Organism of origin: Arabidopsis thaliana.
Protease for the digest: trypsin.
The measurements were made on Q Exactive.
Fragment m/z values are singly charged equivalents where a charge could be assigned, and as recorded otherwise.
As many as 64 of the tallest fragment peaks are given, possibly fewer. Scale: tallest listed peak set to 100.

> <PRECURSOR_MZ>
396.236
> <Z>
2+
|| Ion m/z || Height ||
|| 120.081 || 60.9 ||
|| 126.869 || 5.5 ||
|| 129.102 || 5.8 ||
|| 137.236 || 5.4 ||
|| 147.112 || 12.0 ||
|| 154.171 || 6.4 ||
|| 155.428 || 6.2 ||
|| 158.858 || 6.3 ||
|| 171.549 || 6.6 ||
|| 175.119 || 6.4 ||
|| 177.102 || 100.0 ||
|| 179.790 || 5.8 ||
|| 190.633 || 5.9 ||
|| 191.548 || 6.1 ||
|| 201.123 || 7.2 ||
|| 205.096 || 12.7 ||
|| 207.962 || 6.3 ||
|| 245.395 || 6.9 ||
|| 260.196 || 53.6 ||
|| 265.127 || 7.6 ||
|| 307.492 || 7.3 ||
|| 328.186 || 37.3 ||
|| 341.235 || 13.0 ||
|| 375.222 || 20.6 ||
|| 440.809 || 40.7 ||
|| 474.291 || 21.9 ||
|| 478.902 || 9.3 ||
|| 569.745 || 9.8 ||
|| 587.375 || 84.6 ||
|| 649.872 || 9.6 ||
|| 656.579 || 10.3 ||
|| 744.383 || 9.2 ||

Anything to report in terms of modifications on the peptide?
Negative.

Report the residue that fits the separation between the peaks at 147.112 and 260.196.
The distance between the peaks is 113.084, which fits the residue mass of leucine or isoleucine (L/I), 113.084.

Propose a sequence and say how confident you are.
GFIVDLK, 0.99

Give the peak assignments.
147.112 y(1)
260.196 y(2)
375.222 y(3)
474.291 y(4)
587.375 y(5)
205.096 b(2)
129.102 y(1)-H2O
177.102 a(2)
328.186 IVD internal
120.081 imm F